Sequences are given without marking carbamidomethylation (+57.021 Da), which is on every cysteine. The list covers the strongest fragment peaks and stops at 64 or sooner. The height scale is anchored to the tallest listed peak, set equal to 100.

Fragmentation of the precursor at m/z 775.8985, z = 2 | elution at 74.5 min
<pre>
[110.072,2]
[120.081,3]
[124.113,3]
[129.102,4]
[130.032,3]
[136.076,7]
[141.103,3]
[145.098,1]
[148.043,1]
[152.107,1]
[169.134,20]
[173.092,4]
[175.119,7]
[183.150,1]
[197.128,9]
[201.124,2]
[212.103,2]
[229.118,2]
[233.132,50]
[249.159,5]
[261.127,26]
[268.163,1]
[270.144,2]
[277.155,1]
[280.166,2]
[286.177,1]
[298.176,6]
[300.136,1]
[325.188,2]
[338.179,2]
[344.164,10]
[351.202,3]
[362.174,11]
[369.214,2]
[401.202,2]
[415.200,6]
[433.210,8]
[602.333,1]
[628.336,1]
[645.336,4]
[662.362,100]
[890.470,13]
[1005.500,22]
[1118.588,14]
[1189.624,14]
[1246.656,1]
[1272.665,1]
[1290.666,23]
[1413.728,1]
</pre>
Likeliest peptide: M[Oxidation]ITALDLDPNLYR
ID confidence: 0.99
PTMs: oxidation on M1 | Chemical formula: C68H111N17O22S | Monoisotopic mass: 1549.7810 Da | Error: +0.9 ppm | Share of listed intensity explained: 87% | Cleavages seen: 8 of 12 | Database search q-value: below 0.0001 | Precursor neutral mass: 1549.782 Da | Stretches of unproven order: M1-I2, L7-D8, P9-L11
What each peak is: 136.076 (imm(Y)) | 145.098 (TA-CO internal) | 173.092 (TA internal) | 175.119 (y1) | 197.128 (b2-CH4SO) | 201.124 (LD-CO internal) | 212.103 (PN internal) | 229.118 (LD internal) | 233.132 (a2) | 249.159 (LY-CO internal) | 261.127 (b2) | 268.163 (ITA-H2O internal) | 277.155 (LY internal) | 286.177 (ITA internal) | 298.176 (b3-CH4SO) | 325.188 (PNL internal) | 338.179 (y2) | 344.164 (b3-H2O) | 362.174 (b3) | 369.214 (b4-CH4SO) | 401.202 (TALD internal) | 415.200 (b4-H2O) | 433.210 (b4) | 645.336 (y5-NH3) | 662.362 (y5) | 890.470 (y7) | 1005.500 (y8) | 1118.588 (y9) | 1189.624 (y10) | 1272.665 (y11-H2O) | 1290.666 (y11)

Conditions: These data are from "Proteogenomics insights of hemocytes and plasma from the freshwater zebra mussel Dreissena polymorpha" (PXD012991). Sample organism: Dreissena polymorpha. The digesting enzyme was trypsin. MS instrument: Q Exactive.